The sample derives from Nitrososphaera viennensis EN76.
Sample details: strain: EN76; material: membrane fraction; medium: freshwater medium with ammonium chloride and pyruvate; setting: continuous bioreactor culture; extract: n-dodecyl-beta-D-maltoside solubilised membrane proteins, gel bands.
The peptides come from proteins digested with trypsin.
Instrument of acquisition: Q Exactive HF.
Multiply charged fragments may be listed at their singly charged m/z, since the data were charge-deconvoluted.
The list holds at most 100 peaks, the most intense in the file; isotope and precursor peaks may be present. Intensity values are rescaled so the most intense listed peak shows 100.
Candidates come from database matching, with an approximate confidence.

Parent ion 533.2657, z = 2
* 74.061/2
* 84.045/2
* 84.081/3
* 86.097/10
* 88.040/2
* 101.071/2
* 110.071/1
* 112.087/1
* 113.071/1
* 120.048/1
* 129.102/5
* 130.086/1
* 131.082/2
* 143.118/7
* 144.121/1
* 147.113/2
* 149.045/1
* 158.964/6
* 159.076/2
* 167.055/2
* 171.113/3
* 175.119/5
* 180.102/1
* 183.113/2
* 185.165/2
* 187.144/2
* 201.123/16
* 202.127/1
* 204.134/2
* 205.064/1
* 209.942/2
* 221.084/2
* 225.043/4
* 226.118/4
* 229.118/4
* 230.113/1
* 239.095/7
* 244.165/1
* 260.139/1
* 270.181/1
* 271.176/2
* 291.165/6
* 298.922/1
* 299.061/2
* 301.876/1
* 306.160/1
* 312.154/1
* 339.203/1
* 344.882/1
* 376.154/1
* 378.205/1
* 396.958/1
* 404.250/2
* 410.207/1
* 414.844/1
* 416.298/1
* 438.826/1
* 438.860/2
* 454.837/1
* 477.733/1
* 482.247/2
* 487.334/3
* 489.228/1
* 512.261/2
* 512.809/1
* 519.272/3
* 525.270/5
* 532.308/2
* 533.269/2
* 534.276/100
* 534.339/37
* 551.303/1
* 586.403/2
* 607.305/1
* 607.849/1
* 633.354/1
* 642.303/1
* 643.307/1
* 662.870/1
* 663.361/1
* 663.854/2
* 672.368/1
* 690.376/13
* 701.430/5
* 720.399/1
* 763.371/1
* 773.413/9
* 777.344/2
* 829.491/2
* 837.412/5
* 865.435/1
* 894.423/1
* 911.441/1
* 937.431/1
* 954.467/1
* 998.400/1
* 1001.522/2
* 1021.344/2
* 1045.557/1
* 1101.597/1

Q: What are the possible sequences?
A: DLM[+15.9949]GTQLSGK
Confidence in the match: high, 99%
Not ruled out: nothing close

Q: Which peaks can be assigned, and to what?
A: 147.113 y1 +K, 204.134 y2 +G, 291.165 y3 +S, 404.250 y4 +L, 633.354 y6 +TQ, 690.376 y7 +G, 837.412 y8 +M[+15.9949], 229.118 b2 +DL, 376.154 b3 +M[+15.9949], 129.102 y1-H2O, 130.086 y1-NH3, 672.368 y7-H2O, 773.413 y8-CH4SO, 410.207 y8-H2O²⁺, 312.154 b3-CH4SO, 88.040 a1, 201.123 a2, 533.269 parent²⁺, 74.061 imm. T, 84.045 imm. Q-NH3, 84.081 imm. K-NH3, 86.097 imm. L/I, 101.071 imm. Q, 202.127 a2 13C

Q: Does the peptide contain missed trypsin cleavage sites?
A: Count: 0.

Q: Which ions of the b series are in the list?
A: b2 and b3.

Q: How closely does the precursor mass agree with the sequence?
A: Referenced to the computed m/z of 533.2659, the error is -0.3 ppm.

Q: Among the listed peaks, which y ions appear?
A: y1, y2, y3, y4, y6, y7 and y8.